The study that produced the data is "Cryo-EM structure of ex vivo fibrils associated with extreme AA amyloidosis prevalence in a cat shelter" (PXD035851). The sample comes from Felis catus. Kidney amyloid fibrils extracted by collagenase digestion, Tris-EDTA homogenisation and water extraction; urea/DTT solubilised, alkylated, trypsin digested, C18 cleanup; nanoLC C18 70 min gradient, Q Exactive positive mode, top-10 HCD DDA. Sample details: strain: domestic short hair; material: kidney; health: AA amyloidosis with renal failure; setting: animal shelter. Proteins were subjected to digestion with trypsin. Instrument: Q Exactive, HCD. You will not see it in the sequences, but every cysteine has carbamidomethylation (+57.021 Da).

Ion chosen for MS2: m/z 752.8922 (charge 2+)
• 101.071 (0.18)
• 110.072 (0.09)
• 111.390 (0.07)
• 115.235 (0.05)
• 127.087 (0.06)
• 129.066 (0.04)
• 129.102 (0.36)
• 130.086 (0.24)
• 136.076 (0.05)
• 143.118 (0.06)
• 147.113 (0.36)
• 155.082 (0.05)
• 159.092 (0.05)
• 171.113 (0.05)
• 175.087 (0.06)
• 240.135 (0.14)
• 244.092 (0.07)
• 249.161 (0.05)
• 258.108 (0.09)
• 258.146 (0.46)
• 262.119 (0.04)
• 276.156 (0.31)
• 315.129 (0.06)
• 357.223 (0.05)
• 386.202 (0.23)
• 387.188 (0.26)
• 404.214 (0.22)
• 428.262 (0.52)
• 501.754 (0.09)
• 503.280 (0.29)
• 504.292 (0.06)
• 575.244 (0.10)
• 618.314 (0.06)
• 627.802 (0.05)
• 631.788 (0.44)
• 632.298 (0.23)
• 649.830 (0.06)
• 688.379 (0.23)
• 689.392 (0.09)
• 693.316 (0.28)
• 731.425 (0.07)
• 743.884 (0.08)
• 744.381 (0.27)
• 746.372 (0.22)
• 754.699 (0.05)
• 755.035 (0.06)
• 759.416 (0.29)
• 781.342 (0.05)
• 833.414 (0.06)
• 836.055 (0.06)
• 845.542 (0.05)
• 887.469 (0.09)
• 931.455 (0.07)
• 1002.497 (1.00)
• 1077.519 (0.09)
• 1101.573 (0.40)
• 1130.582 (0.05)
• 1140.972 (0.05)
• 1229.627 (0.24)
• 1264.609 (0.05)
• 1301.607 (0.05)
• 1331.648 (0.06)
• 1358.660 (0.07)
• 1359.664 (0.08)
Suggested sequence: RSLAPYAQDVQEK
Posterior probability: 99%
Alternative assignments: -
Mods: none
Formula: C65H105N19O22
Monoisotopic mass: 1503.7682 Da
Backbone bonds with an ion: 9 of 12
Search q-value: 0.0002
Stretches of unproven order: R1-L3, P5-Y6
Marked peaks:
- b9, 1002.497
- b4, 428.262
- y2-18, 258.146
- b10, 1101.573
- y1-18, 129.102
- y1, 147.113
- y2, 276.156
- b7, 759.416
- y4, 503.280
- parent-17(2+), 744.381
- y3-17, 387.188
- b11, 1229.627
- y1-17, 130.086
- y3-18, 386.202
- b6, 688.379
- y6, 746.372
- y3, 404.214
- Q immonium, 101.071
- internal PYAQD, 575.244
- b8, 887.469
- b9(2+), 501.754
- internal QE, 258.108
- y9, 1077.519
- b12 13C, 1359.664
- parent-18(2+), 743.884
- b12, 1358.660
- internal QD, 244.092
- a7, 731.425
- internal AQD, 315.129
- y12-17, 1331.648
- y5, 618.314
- b3, 357.223
- Y immonium, 136.076